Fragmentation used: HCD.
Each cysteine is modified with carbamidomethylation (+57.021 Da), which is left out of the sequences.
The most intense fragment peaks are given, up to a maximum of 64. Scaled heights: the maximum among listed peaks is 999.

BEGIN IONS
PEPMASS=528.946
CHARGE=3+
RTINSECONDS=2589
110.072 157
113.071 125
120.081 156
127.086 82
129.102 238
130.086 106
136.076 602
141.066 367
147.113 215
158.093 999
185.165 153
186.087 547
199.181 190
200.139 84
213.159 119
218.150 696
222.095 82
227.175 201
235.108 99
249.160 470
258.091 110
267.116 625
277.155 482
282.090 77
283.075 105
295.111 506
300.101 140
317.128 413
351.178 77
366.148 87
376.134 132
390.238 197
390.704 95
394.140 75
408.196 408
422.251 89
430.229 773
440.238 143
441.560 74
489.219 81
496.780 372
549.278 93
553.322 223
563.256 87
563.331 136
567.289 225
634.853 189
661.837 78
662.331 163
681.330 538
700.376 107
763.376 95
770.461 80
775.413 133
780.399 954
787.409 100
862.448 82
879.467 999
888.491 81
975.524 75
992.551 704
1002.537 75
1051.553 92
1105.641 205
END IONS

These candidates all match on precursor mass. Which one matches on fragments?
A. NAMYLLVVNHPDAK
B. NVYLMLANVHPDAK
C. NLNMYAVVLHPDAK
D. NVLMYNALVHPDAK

Best fit: A
Matched b and y ions: 17 for A, 6 for B, 4 for C and 4 for D.

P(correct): 99%
Interpreted peaks:
mz,ion
110.072,immonium H
129.102,y(1)-18
130.086,y(1)-17
136.076,immonium Y
147.113,y(1)
158.093,a(2)
185.165,internal LV-28
186.087,b(2)
199.181,internal LL-28
200.139,y(2)-18
213.159,internal LV
218.150,y(2)
227.175,internal LL
249.160,internal YL-28
267.116,internal MY-28
277.155,internal YL
295.111,internal MY
300.101,b(3)-17
317.128,b(3)
351.178,internal VNH
366.148,internal AMY
390.238,internal YLL
390.704,y(7)^2
408.196,internal MYL
430.229,y(4)
440.238,y(8)^2
496.780,y(9)^2
549.278,y(5)-18
553.322,y(10)^2
567.289,y(5)
634.853,y(11)^2
681.330,y(6)
700.376,y(12)^2
763.376,y(7)-17
780.399,y(7)
787.409,b(7)-18
862.448,y(8)-17
879.467,y(8)
975.524,y(9)-17
992.551,y(9)
1105.641,y(10)